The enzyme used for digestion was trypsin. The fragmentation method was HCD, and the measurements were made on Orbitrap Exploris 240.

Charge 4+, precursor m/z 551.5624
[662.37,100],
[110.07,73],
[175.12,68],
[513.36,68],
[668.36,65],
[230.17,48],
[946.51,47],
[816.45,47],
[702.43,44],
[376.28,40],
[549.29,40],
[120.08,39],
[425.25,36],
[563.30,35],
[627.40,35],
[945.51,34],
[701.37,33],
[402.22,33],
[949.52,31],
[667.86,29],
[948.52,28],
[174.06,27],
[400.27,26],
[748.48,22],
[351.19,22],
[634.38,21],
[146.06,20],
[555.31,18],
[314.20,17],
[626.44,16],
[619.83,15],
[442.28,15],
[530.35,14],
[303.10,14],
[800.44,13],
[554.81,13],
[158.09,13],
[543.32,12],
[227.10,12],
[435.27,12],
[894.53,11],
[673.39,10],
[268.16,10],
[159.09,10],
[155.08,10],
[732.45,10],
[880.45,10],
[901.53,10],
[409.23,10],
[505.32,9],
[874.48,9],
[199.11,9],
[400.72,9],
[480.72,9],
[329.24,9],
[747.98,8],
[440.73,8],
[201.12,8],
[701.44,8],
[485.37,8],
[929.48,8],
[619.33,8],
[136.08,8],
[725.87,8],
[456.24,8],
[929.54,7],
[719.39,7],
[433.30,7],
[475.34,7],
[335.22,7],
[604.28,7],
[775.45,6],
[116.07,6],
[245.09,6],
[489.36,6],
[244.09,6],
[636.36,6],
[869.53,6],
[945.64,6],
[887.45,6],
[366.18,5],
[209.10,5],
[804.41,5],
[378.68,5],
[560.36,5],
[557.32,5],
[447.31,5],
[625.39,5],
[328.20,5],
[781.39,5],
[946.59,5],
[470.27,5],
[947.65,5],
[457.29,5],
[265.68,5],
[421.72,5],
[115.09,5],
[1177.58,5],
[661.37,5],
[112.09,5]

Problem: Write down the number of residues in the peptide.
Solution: Number of residues: 14.

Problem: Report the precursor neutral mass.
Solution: Result 2202.220 Da; calc: (m/z − 1.00728) × 4.

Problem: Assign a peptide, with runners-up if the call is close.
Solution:
  [+229.1629]-VALLQDPEFYEHRK[+229.1629] | almost certain

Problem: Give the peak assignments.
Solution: 110.07 (imm(H)) | 112.09 (imm(R-NH3)) | 120.08 (imm(F)) | 136.08 (imm(Y)) | 230.17 (intact tag) | 329.24 (b1+) | 335.22 (y3++) | 376.28 (y1+) | 400.27 (b2+) | 485.37 (a3+) | 513.36 (b3+) | 554.81 (y6++) | 555.31 (y6++ isotope) | 619.33 (y7++) | 626.44 (b4+) | 667.86 (y8++) | 869.53 (b6+)
Likely also present: [+229.1629]-FADVIPM[+15.9949]NLPHR (3+), giving 175.12 (y1+) | 409.23 (y3+) | 563.30 (b3+) | 636.36 (y5+) | 662.37 (b4+) | 775.45 (b5+) | 880.45 (y7+)